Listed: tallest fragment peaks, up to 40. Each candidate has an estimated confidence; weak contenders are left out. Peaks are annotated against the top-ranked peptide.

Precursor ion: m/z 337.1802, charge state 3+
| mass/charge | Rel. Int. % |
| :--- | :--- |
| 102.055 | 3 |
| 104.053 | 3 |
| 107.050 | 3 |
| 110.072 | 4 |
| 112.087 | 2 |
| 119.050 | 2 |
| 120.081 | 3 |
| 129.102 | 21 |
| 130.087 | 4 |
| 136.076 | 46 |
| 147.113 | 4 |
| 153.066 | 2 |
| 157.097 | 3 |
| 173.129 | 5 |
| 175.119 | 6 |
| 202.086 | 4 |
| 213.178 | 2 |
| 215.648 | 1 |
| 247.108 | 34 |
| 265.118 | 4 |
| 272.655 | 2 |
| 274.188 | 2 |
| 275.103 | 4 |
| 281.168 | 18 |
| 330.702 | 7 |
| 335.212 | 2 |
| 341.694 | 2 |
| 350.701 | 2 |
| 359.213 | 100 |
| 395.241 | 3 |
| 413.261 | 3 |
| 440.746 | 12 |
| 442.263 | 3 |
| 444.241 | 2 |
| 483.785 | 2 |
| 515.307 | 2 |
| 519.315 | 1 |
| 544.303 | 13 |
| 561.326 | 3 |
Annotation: y(1)+ (175.119), y(2)+ (274.188), y(3)++ (215.648), y(4)+ (561.326), y(4)++ (281.168), y(5)++ (330.702), y(6)++ (359.213), y(7)++ (440.746), y(3)-NH3+ (413.261), y(4)-NH3+ (544.303), y(4)-NH3++ (272.655), y(6)-NH3++ (350.701), b(2)-H2O+ (275.103), a(1)+ (102.055), a(2)+ (265.118), internal GV-CO (129.102), internal GV (157.097), internal GVMR (444.241), Imm-M (104.053), Imm-R-NH3 (112.087), Imm-Y (136.076)
Candidates:
1. EYGVMRVR - 0.99
Formula: C43H72N14O12S
Monoisotopic mass: 1008.5175 Da
Explained intensity: 75%
Bonds covered: 7 of 7
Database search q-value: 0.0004
Source protein: Tyrosine-protein phosphatase non-receptor type 11 (Ptpn11, P35235)
Location: 379-386

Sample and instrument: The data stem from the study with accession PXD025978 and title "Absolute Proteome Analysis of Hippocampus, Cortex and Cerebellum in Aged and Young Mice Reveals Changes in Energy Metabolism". Biological source: Mus musculus. Sample conditions: strain: C57BL/10J; extract: SDS lysate, MED FASP LysC and trypsin digest. Proteins were digested with trypsin. Spectra from Q Exactive HF, fragmentation method HCD.